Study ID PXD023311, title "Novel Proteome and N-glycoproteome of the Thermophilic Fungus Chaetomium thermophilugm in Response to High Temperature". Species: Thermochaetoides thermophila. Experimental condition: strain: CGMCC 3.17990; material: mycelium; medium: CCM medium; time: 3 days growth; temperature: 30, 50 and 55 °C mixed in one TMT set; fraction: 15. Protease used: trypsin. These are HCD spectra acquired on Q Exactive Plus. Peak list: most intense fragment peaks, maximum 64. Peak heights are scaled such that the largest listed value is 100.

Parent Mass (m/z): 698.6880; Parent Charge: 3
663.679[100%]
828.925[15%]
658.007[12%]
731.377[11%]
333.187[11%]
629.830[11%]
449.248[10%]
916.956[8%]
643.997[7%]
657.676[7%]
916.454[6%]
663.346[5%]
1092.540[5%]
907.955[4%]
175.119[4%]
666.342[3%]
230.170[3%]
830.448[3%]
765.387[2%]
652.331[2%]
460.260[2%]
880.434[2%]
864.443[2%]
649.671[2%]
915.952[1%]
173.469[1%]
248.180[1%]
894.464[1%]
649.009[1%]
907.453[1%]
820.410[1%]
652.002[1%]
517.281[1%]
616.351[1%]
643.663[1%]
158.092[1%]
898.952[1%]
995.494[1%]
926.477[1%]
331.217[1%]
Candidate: (tmt)-TEGVDVFDM(cam)RPLDASR
Posterior probability: 45%
Competing matches: (tmt)-TEGVDVFDMRPLD(cam)ASR, probability 25%
Localization is not certain.
Precursor neutral mass: 2093.042 Da
Peak identities for the leading candidate: y(1)-NH3 = 158.092, y(1) = 175.119, tag ion = 230.170, b(1) = 331.217, y(3) = 333.187, b(2) = 460.260, b(3) = 517.281, b(4) = 616.351, b(5) = 731.377, b(6) = 830.448, b(14)-H2O++ = 907.955, b(14)++ = 916.956, b(8) = 1092.540